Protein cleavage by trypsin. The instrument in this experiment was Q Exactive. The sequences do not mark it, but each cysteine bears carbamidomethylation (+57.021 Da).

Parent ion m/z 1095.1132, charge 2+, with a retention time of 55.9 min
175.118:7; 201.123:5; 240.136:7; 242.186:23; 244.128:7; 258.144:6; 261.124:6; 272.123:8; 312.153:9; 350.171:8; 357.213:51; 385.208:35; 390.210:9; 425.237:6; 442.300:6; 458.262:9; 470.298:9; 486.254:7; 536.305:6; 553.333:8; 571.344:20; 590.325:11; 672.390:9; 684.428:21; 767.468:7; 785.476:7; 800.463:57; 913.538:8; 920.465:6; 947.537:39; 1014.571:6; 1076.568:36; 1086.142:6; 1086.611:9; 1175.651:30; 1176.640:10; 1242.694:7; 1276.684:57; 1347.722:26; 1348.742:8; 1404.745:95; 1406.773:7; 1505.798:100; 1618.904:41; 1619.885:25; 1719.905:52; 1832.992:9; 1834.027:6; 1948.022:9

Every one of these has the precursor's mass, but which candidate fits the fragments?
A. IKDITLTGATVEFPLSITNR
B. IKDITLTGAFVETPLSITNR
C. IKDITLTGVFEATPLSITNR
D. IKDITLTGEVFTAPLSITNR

A fits best. Matched b and y ions: 23 for A, 19 for B, 17 for C and 17 for D.

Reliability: 0.99
Matched peaks:
y1: 175.118
internal-TV: 201.123
b2: 242.186
internal-KD: 244.128
b3: 357.213
y3: 390.210
a4: 442.300
internal-KDIT: 458.262
b4: 470.298
b5-H2O: 553.333
b5: 571.344
y5: 590.325
b6: 684.428
b7-H2O: 767.468
b7: 785.476
y7: 800.463
b9: 913.538
y8: 947.537
b10: 1014.571
y9: 1076.568
precursor-NH3++: 1086.611
y10: 1175.651
b12: 1242.694
y11: 1276.684
y12: 1347.722
y13: 1404.745
y14: 1505.798
y16: 1719.905
y17: 1832.992
y18: 1948.022